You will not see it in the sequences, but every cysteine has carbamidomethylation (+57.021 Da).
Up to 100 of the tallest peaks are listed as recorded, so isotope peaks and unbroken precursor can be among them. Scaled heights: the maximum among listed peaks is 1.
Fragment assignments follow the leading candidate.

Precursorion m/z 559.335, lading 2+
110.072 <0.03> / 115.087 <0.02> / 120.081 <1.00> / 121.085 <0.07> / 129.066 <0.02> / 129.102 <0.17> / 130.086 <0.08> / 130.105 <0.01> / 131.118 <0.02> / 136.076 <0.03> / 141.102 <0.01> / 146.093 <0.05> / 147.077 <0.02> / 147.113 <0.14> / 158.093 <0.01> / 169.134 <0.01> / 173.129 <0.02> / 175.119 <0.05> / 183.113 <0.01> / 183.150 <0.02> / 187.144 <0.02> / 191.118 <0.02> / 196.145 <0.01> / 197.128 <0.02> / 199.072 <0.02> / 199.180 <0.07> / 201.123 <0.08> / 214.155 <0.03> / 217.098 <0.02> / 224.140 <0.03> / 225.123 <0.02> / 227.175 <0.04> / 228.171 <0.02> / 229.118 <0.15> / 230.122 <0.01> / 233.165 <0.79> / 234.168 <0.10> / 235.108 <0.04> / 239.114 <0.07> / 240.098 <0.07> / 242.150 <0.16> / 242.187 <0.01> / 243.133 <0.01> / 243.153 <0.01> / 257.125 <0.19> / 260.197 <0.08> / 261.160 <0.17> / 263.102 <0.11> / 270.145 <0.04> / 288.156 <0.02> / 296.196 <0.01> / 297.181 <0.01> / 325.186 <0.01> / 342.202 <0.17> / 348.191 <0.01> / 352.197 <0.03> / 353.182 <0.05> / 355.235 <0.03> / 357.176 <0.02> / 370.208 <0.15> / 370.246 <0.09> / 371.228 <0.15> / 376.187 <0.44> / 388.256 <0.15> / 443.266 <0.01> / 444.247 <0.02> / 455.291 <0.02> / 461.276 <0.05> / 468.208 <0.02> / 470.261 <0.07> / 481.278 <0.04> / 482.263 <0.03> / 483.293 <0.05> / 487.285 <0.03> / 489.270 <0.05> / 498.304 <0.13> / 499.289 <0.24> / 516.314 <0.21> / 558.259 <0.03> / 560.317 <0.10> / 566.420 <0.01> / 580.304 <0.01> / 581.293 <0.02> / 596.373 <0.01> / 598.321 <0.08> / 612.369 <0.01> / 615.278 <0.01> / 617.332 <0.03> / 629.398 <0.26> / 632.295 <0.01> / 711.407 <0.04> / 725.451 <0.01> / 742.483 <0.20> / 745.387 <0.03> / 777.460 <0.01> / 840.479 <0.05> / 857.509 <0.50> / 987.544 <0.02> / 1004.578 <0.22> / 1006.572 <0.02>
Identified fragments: 147.113 = y1+, 260.197 = y2+, 388.256 = y3+, 516.314 = y4+, 629.398 = y5+, 742.483 = y6+, 857.509 = y7+, 1004.578 = y8+, 261.160 = b2+, 376.187 = b3+, 489.270 = b4+, 129.102 = y1-H2O+, 130.086 = y1-NH3+, 242.187 = y2-H2O+, 370.246 = y3-H2O+, 371.228 = y3-NH3+, 498.304 = y4-H2O+, 499.289 = y4-NH3+, 612.369 = y5-NH3+, 725.451 = y6-NH3+, 840.479 = y7-NH3+, 987.544 = y8-NH3+, 233.165 = a2+, 348.191 = a3+, 461.276 = a4+, 199.180 = int LI-CO, 201.123 = int DL-CO, 214.155 = int IQ-CO, 227.175 = int LI, 229.118 = int DL, 235.108 = int FD-CO, 242.150 = int IQ, 257.125 = int QQ, 263.102 = int FD, 342.202 = int DLI, 355.235 = int LIQ, 370.208 = int IQQ, 470.261 = int DLIQ, 483.293 = int LIQQ, 120.081 = Imm-F, 121.085 = Imm-F M+1, 130.105 = y1-H2O+ M+1, 230.122 = int DL M+1, 234.168 = a2+ M+1, 243.153 = int IQ M+1
Interpretation: IFDLIQQLK
P(correct): 0.99
Alternatives: n/a
Modified residues: none
Elemental formula: C53H88N12O14
Calculated mass: 1116.6543 Da
Intensity explained: 83%
Backbone bonds with an ion: 8 of 8
Observed mass: 1116.655 Da

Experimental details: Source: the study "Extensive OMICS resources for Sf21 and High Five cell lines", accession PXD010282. The study covers Spodoptera frugiperda and Trichoplusia ni. Recorded for this sample: strain: Sf21; material: cells; extract: tryptic peptides, high pH reversed-phase prefractionated; method: MaxQuant Andromeda peak list, HCD FTMS. Digestion: trypsin. Fragments with a clear isotope pattern were recalculated as singly charged ions.